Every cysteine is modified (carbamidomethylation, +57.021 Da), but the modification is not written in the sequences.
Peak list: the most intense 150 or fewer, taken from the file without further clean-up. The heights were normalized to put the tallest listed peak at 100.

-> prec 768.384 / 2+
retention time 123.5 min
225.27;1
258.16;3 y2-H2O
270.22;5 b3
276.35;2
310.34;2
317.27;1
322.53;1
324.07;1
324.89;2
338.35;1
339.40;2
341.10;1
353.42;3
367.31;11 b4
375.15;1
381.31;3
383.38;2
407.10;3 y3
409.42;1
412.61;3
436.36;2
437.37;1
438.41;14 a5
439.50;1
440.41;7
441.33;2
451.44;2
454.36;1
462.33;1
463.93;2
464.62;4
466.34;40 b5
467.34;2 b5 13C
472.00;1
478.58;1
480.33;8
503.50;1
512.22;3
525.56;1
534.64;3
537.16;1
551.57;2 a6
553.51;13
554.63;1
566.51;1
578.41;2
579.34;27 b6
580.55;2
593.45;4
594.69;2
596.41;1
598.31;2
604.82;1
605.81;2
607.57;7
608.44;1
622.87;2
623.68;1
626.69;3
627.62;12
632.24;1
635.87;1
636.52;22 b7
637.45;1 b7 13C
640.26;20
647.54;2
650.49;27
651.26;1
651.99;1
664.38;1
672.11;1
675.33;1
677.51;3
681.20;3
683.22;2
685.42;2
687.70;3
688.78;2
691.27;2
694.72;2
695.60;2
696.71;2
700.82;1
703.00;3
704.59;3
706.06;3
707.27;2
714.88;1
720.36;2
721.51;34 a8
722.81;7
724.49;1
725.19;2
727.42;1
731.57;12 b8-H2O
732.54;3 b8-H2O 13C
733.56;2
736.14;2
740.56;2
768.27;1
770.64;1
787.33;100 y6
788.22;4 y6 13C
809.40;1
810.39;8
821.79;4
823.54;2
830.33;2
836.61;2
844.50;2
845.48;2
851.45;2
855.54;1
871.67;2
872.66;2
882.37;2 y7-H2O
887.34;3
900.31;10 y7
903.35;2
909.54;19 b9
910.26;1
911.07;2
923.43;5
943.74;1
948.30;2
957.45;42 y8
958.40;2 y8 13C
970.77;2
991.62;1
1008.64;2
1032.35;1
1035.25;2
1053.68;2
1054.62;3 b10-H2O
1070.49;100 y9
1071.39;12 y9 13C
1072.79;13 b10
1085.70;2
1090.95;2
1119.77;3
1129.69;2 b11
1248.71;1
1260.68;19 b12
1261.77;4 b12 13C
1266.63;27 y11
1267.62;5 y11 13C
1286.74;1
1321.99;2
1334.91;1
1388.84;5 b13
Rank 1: LGVPVLGICYGMQE
Probability correct: 0.99
PTMs: only the fixed ones | Molecular formula: C68H110N16O20S2 | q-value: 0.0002 | Protein match: GMP synthase [glutamine-hydrolyzing] (gua2, Q9P772) | Residues: 88-101

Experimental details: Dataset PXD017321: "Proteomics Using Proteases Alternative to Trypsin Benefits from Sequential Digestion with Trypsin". Sample source (organism): Schizosaccharomyces pombe OY26. Sample conditions: strain: oy26; material: whole cell lysate; extract: in-gel digest with GluC. For digestion, Glu-C was used. Setup: LTQ Orbitrap Elite, CID. The fragment scans are low resolution (about ±0.5 m/z).